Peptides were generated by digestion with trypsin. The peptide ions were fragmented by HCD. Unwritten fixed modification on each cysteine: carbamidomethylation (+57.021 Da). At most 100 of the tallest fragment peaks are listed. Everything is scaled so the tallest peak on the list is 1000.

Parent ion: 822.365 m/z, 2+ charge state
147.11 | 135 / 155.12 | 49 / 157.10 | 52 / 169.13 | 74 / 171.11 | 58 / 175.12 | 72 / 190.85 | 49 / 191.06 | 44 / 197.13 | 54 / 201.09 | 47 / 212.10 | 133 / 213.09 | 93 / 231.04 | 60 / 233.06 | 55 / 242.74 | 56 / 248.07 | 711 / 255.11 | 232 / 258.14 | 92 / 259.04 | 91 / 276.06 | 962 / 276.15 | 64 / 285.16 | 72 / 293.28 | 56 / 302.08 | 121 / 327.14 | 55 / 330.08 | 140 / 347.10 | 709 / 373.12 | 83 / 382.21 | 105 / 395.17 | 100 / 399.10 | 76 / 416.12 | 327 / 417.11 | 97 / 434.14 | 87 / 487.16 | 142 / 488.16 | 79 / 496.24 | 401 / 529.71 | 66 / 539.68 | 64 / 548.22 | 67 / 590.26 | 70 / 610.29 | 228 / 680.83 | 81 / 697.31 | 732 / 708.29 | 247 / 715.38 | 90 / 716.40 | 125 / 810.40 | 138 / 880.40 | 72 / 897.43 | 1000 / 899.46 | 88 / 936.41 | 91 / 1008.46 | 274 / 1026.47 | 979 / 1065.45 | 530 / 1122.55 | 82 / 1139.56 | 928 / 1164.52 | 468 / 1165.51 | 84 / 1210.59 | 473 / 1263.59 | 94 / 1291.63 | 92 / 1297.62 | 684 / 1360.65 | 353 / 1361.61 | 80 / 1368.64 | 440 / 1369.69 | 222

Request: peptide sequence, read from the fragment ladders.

Neutral precursor mass: 1642.715 Da, from m/z 822.365 at charge 2+.

In the y series, reading runs from the C-terminus and begins at water plus a proton (19.018):
y1 147.11: +128.09 = K
y2 276.15: +129.04 = E
y4 496.24: +220.09 = a gap consistent with G + Y
y5 610.29: +114.05 = N
y6 697.31: +87.02 = S
y7 810.40: +113.09 = L/I
y8 897.43: +87.03 = S
y9 1026.47: +129.04 = E
y10 1139.56: +113.09 = L/I
y11 1210.59: +71.03 = A
y12 1297.62: +87.03 = S
What remains between the final y ion and the whole peptide (MH+)? 346.10 = a gap consistent with C(+57.02) + W

b ions, from the N-terminus, starting at a proton (1.007):
b2 276.06: +275.05 = a gap consistent with C(+57.02) + D
b3 347.10: +71.04 = A
b4 434.14: +87.04 = S

Reading, N- to C-terminus: <275.05>ASALESLSN<220.09>EK (unresolved stretches are given as masses). L = Leu or Ile.

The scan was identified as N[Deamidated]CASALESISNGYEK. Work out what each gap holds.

N[Deamidated]C[Carbamidomethyl] weighs 275.058, for the gap of 275.05.
GY weighs 220.085, for the gap of 220.09.
The peptide's calculated mass is 1642.714 Da.

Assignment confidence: firm
Ion assignments: 147.11: y1, 248.07: a2, 258.14: y2-H2O, 259.04: b2-NH3, 276.06: b2, 276.15: y2, 330.08: b3-NH3, 347.10: b3, 416.12: b4-H2O, 417.11: b4-NH3, 434.14: b4, 487.16: b5-H2O, 496.24: y4, 610.29: y5, 697.31: y6, 810.40: y7, 880.40: y8-NH3, 897.43: y8, 1008.46: y9-H2O, 1026.47: y9, 1139.56: y10, 1210.59: y11, 1297.62: y12